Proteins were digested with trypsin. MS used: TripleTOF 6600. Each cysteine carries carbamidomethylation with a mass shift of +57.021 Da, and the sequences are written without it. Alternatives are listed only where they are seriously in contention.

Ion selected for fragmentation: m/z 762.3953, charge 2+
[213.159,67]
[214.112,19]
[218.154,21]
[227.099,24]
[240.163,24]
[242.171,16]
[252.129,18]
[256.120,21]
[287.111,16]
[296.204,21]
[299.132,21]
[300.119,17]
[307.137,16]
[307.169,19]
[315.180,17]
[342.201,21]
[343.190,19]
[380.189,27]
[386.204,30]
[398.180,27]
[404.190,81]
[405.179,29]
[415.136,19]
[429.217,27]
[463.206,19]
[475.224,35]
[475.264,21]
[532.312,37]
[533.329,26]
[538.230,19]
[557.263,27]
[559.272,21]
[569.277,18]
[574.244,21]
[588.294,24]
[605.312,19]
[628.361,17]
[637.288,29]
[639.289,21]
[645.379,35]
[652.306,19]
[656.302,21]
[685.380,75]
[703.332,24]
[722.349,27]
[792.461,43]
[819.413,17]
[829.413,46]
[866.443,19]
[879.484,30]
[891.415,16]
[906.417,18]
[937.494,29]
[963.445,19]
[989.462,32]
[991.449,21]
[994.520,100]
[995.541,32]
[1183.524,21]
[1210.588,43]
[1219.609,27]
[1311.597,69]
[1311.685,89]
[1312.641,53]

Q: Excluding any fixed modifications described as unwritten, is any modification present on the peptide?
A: None to report.

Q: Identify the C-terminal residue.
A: Lysine, written K.

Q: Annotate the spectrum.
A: {"213.159": "b2+", "218.154": "y2+", "296.204": "b3-H2O+", "386.204": "internal SNLA", "532.312": "y5+", "628.361": "y6-NH3+", "645.379": "y6+", "656.302": "y12++", "792.461": "y7+", "879.484": "y8+", "994.520": "y9+", "1210.588": "y11+", "1311.685": "y12+"}

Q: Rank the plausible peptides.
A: LVTSEDSFISNLAK
Chance of being right: 99%

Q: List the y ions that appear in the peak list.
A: y2, y5, y6, y7, y8, y9, y11 and y12.

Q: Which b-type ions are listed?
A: b2.

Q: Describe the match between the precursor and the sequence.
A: Since the calculated m/z is 762.4012, the error works out to -7.8 ppm.